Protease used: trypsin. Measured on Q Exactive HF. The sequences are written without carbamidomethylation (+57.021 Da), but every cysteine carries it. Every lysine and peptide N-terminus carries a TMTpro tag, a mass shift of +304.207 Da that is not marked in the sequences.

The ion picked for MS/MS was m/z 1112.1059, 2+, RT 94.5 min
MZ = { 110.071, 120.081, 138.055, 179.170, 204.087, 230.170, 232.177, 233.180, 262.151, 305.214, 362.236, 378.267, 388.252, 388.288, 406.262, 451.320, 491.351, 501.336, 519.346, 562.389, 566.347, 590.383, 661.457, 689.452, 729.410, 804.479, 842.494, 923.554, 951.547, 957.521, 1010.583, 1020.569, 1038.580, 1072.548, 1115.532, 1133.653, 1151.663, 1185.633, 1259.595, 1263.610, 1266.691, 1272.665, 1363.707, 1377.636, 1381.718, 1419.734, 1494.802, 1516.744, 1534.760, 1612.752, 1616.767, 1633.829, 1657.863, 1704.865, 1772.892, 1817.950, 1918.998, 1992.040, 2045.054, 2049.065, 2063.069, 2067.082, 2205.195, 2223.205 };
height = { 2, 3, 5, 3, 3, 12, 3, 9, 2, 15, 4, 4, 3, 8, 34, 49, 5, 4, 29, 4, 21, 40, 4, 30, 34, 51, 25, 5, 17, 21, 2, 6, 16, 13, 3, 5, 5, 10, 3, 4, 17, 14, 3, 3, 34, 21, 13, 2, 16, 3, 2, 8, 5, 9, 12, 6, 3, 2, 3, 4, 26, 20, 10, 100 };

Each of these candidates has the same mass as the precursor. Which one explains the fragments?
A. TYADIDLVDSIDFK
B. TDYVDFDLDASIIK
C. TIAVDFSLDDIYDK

C fits best. b and y ions with a match: 4 for A, 4 for B and 26 for C.

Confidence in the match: 99%
Peak assignments: 2223.205 p | 804.479 b_5 | 451.320 y_1 | 590.383 b_3 | 729.410 y_3 | 406.262 b_1 | 1381.718 b_10 | 689.452 b_4 | 519.346 b_2 | 842.494 y_4 | 957.521 y_5 | 1419.734 y_9 | 566.347 y_2 | 951.547 b_6 | 1266.691 b_9 | 1534.760 y_10 | 1038.580 b_7 | 305.214 intact tag | 1272.665 y_8 | 1072.548 y_6 | 1494.802 b_11 | 1772.892 b_13 | 1185.633 y_7 | 1704.865 y_12 | 1633.829 y_11 | 1020.569 b_7-H2O | 1817.950 y_13 | 491.351 a_2 | 1151.663 b_8 | 1133.653 b_8-H2O | 1657.863 b_12 | 923.554 a_6 | 501.336 b_2-H2O | 661.457 a_4 | 562.389 a_3 | 378.267 a_1 | 1363.707 b_10-H2O | 120.081 F immonium | 1516.744 y_10-H2O | 1010.583 a_7